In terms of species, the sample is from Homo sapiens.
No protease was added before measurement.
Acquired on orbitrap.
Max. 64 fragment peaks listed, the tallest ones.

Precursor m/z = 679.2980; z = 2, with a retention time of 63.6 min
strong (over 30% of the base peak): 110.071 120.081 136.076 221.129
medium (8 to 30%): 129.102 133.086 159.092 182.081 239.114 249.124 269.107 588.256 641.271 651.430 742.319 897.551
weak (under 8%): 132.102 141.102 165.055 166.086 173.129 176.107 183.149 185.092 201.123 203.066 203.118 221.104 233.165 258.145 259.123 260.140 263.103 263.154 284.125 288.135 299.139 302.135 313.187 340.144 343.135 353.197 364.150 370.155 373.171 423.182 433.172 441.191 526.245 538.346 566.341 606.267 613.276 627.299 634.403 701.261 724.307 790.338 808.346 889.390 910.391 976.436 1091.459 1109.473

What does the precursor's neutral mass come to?
Taking the proton mass 1.00728 off the m/z and then multiplying by 2 gives 1356.581 Da.

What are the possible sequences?
TFDSVAMHTWY, confident, 99%

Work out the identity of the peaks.
imm. H = 110.071; imm. F = 120.081; imm. Y = 136.076; imm. W = 159.092; y1 = 182.081; internal DS = 203.066; internal HT-H2O = 221.104; a2 = 221.129; internal HT = 239.114; b2 = 249.124; internal SVA = 258.145; internal TW-CO = 260.140; internal FD = 263.103; internal MH = 269.107; internal DSV-H2O = 284.125; internal TW = 288.135; internal DSV = 302.135; internal AMH = 340.144; b3 = 364.150; internal MHT = 370.155; internal DSVA = 373.171; b4-H2O = 433.172; internal AMHT = 441.191; y4-H2O = 588.256; y4 = 606.267; y6-H2O = 790.338; y6 = 808.346; b8 = 889.390; y8-H2O = 976.436; y9-H2O = 1091.459; y9 = 1109.473

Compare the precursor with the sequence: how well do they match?
The theoretical m/z is 679.2977, which gives an error of +0.4 ppm.

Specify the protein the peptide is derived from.
Microtubule-associated protein 1S (MAP1S, Q66K74), residues 1014 to 1024.

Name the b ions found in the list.
b2, b3 and b8.

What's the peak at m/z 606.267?
It is y4 at m/z 606.267: the last 4 residues (HTWY), charge 1+.